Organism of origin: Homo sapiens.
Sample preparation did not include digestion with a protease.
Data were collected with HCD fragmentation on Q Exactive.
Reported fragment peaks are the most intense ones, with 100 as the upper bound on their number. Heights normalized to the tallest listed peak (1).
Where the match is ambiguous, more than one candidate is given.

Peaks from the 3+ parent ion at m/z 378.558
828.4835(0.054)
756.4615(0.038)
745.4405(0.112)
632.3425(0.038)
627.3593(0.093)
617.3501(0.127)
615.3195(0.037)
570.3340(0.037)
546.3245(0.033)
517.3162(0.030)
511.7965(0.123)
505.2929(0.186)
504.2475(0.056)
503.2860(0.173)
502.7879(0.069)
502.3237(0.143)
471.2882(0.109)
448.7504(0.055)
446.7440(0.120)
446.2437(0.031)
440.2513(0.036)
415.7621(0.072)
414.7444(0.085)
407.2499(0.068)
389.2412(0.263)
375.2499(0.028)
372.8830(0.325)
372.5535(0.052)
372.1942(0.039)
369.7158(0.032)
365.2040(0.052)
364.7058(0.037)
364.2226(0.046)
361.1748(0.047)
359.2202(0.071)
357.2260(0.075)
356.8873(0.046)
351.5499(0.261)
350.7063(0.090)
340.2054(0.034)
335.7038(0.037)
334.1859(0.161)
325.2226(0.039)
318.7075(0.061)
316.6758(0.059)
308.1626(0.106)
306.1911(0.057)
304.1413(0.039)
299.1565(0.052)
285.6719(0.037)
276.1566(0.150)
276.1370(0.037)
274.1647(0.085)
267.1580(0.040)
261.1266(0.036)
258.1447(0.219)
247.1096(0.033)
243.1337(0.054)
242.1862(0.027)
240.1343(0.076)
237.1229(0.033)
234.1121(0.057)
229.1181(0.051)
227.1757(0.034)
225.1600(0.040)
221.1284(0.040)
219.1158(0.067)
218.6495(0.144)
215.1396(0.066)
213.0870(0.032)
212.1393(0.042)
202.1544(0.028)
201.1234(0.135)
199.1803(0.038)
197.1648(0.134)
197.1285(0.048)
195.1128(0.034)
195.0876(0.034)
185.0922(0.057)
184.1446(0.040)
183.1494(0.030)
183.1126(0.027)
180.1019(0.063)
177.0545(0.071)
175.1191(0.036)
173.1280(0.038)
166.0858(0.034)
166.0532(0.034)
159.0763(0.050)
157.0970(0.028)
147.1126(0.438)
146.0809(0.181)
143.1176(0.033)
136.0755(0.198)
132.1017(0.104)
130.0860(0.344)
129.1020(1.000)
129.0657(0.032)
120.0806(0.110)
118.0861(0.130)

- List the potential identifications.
  - KIM[+15.9949]KDILEK [near certain]

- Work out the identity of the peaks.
  147.11 = y1, 276.16 = y2, 389.24 = y3, 502.32 = y4, 617.35 = y5, 446.74 = y7++, 503.29 = y8++, 242.19 = b2, 195.11 = b3++, 517.32 = b4, 632.34 = b5, 316.68 = b5++, 129.10 = y1-H2O, 130.09 = y1-NH3, 258.14 = y2-H2O, 364.22 = y6-H2O++, 828.48 = y7-CH4SO, 414.74 = y7-CH4SO++, 471.29 = y8-CH4SO++, 225.16 = b2-NH3, 325.22 = b3-CH4SO, 372.19 = b3-NH3, 615.32 = b5-NH3, 308.16 = b5-NH3++, 364.71 = b6-NH3++, 357.23 = p-CH4SO+++, 372.55 = p-H2O+++, 372.88 = p-NH3+++, 504.25 = IM[+15.9949]KD internal

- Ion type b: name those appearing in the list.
  b2, b3, b4 and b5.